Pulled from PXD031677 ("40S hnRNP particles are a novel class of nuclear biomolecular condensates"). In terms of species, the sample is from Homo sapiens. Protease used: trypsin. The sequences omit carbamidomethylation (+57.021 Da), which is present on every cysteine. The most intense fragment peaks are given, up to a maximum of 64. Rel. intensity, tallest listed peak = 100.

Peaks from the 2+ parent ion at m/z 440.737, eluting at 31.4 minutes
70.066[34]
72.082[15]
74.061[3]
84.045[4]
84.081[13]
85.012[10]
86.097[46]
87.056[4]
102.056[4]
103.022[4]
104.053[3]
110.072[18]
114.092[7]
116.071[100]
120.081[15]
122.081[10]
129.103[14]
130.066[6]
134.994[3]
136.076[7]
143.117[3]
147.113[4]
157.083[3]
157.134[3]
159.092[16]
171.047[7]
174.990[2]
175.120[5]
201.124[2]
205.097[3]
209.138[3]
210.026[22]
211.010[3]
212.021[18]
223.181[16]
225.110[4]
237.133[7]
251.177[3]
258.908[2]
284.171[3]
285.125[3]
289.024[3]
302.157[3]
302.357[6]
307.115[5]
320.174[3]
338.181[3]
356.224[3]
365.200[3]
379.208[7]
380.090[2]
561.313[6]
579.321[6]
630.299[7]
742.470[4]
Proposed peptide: IQHVTWP
Match probability: 85%
Other contenders: none close
Molecular formula: C42H61N11O10 | Calculated monoisotopic mass: 879.4603 Da | Bonds covered: 3 of 6 | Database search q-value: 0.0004 | Taxon: Homo sapiens | Observed mass: 879.459 Da | Residues whose order the peaks leave open: I1-H3, V4-T5
Assigned peaks: y1 116.071 | imm L/I 86.097 | imm P 70.066 | imm H 110.072 | imm W 159.092 | imm V 72.082 | b3 379.208 | int HV 237.133 | b5 579.321 | b5-H2O 561.313 | imm Q-NH3 84.045 | int HVT-H2O 320.174 | int HV-CO 209.138 | int HVT 338.181 | imm T 74.061 | int VT 201.124